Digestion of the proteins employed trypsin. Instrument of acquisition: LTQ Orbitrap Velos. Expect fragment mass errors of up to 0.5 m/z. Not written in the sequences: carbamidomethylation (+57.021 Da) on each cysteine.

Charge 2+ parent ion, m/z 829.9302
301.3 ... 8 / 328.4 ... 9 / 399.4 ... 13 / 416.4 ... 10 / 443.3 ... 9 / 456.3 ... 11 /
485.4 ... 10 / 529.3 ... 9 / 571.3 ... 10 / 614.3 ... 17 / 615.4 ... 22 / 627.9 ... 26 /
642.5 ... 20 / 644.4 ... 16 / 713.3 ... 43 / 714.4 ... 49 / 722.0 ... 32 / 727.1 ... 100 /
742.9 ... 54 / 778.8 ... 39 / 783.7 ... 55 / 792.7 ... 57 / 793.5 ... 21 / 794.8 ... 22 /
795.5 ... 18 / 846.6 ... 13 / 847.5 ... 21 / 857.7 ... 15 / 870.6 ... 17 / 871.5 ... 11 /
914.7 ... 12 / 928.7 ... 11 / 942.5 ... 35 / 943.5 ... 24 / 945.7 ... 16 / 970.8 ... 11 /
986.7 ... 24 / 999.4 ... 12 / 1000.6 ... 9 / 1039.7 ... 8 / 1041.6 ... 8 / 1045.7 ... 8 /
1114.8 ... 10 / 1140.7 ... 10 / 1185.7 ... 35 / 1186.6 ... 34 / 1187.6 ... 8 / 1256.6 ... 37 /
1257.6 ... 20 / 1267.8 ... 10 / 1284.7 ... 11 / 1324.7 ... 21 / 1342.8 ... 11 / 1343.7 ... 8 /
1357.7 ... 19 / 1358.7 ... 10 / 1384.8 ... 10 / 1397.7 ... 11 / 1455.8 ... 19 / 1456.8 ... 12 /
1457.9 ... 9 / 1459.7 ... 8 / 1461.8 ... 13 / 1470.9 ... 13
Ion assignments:
- y8, 846.6
- y14, 1459.7
- b4, 443.3
- b6 +GD, 615.4
- b7 +V, 714.4
- b9 +VE, 942.5
- b10 +G, 999.4
- b11 +W, 1185.7
- b12 +A, 1256.6
- b13 +T, 1357.7
- b14 +L, 1470.9
- b15(2+) +L, 792.7
- y5-H2O, 456.3
- y6-H2O, 642.5
- b8-H2O, 795.5
- b9 M+1, 943.5
- b10 M+1, 1000.6
- b11 M+1, 1186.6
- b12 M+1, 1257.6
- b13 M+1, 1358.7
ID: AKWGGDVVEGWATLLG
Chance of being right: 99%
PTMs: none; Mass error: -0.3 ppm; Share of listed intensity explained: 36%; Bond coverage: 12 of 15; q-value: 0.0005; Measured neutral mass: 1657.846 Da; Order taken from the database: A1-K2, W3-G4, G5-D6